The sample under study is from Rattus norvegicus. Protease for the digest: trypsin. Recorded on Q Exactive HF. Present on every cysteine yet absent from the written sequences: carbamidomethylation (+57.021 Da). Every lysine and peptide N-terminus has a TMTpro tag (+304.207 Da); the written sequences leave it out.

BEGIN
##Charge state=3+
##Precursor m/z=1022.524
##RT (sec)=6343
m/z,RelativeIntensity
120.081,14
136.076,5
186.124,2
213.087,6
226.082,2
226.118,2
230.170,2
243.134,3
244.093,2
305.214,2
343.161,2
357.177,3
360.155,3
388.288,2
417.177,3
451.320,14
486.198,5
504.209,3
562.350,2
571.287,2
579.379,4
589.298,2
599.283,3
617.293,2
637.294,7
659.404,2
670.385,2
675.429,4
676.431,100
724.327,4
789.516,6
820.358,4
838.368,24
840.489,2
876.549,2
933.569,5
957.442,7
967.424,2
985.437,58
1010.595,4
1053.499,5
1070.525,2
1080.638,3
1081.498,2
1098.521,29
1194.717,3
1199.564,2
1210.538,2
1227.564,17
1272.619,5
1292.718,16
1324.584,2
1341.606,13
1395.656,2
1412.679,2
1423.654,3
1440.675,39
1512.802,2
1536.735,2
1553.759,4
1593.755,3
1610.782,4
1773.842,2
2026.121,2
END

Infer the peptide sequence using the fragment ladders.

For precursor m/z 1022.524 and charge 3+: neutral mass 3064.550 Da.

y-ion series, C-terminus onward, starting at 19.018 (water plus a proton):
y1 451.320: +432.302 = K(+304.21)
y2 579.379: +128.059 = Q
y3 676.431: +97.052 = P
y4 789.516: +113.085 = L/I
y5 876.549: +87.033 = S
y6 933.569: +57.020 = G
y7 1080.638: +147.069 = F
y9 1292.718: +212.080 = a mass that would fit D + P
y11 1512.802: +220.084 = a mass that would fit G + Y
From the last y ion to the intact peptide (MH+): 1552.76 = a gap, not read here

b-ion ladder, read starting at the N-terminus, from a single proton (1.007):
b? 637.294: +636.287 = a gap, not read here
b? 724.327: +87.033 = S
b? 838.368: +114.041 = N
b? 985.437: +147.069 = F
b? 1098.521: +113.084 = L/I
b? 1227.564: +129.043 = E
b? 1341.606: +114.042 = N
b? 1440.675: +99.069 = V
b? 1553.759: +113.084 = L/I
b? 1610.782: +57.023 = G
b? 1773.842: +163.060 = Y

Putting the steps together: [636.287]SNFLENVLGY[212.080]FGSLPQK. This is not a full sequence. Mass does not tell L from I, so L stands for either.

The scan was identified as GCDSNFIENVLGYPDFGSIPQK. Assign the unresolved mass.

636.287 Da is (tmtpro)-GC(cam)D, whose residues add up to 636.286.
212.080 Da is PD, whose residues add up to 212.080.
Total: 3064.546 Da calculated, 3064.550 Da from the precursor.

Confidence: secure, 99%
Peak assignments: 120.081 [Imm-F]; 136.076 [Imm-Y]; 213.087 [int(PD)]; 226.082 [int(EN-18)]; 226.118 [int(PQ)]; 243.134 [int(IE)]; 244.093 [int(EN)]; 305.214 [tag ion]; 343.161 [int(ENV)]; 357.177 [int(IEN)]; 360.155 [int(PDF)]; 417.177 [int(PDFG)]; 451.320 [y1]; 504.209 [int(PDFGS)]; 562.350 [y2-17]; 579.379 [y2]; 617.293 [int(PDFGSI)]; 637.294 [b3]; 659.404 [y3-17]; 676.431 [y3]; 724.327 [b4]; 789.516 [y4]; 820.358 [b5-18]; 838.368 [b5]; 876.549 [y5]; 933.569 [y6]; 957.442 [a6]; 967.424 [b6-18]; 985.437 [b6]; 1070.525 [a7]; 1080.638 [y7]; 1081.498 [b7-17]; 1098.521 [b7]; 1199.564 [a8]; 1210.538 [b8-17]; 1227.564 [b8]; 1292.718 [y9]; 1324.584 [b9-17]; 1341.606 [b9]; 1412.679 [a10]; 1423.654 [b10-17]; 1440.675 [b10]; 1512.802 [y11]; 1536.735 [b11-17]; 1553.759 [b11]; 1593.755 [b12-17]; 1610.782 [b12]; 1773.842 [b13]
Likely co-fragmented peptide: DHLIGIGIAPLEFLPGENADSLGLSGR, charge 3, m/z 1022.56; its peaks: 670.385 [b3]; 840.489 [b5]; 1010.595 [b7]; 1194.717 [b9]; 1272.619 [y13]